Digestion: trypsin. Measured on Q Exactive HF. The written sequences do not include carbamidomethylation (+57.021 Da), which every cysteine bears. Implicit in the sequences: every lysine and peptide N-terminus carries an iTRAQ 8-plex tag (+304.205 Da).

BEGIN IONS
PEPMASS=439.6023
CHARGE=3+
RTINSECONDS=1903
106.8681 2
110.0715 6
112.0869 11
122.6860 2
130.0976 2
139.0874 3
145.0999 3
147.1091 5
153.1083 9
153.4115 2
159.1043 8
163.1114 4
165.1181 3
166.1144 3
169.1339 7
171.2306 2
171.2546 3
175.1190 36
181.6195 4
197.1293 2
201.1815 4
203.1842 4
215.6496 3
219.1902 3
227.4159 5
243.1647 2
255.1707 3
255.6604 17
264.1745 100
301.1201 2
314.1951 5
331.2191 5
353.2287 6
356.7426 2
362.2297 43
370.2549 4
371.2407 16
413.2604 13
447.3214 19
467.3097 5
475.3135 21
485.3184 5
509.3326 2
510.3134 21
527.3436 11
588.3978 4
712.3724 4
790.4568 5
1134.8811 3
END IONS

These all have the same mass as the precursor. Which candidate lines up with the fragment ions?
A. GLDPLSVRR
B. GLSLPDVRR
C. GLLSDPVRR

Candidate C, GLLSDPVRR. How many b and y ions match? 6 for A, 6 for B and 10 for C.

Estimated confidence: almost certain
Peak identities: 112.09 -> imm(R-NH3), 166.11 -> y2^2+, 169.13 -> internal PV-CO, 175.12 -> y1, 197.13 -> internal PV, 215.65 -> y3^2+, 255.66 -> y4-NH3^2+, 264.17 -> y4^2+, 314.20 -> y2-NH3, 331.22 -> y2, 353.23 -> internal PVR, 362.23 -> b1, 413.26 -> y3-NH3, 447.32 -> a2, 475.31 -> b2, 509.33 -> y4-H2O, 510.31 -> y4-NH3, 527.34 -> y4, 588.40 -> b3, 712.37 -> y6-NH3, 790.46 -> b5